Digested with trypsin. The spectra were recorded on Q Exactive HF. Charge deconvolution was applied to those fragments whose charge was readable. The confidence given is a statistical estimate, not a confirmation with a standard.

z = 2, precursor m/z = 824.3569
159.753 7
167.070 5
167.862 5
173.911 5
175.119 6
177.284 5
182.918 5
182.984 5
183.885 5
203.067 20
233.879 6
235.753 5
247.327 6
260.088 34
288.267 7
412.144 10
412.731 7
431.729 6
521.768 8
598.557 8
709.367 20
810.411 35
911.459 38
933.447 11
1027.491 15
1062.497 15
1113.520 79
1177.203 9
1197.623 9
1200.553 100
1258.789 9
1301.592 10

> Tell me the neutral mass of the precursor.
(m/z − 1.00728) × 2 = 1646.699 Da.

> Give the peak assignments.
175.119 y1 +R, 709.367 y6, 810.411 y7 +T, 911.459 y8 +T, 1113.520 y10 +SD, 1200.553 y11 +S, 1301.592 y12 +T, 203.067 b2 +SD, 260.088 b3 +G

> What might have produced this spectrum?
SDGSTSSDTTSNSFVR (prob. 99%)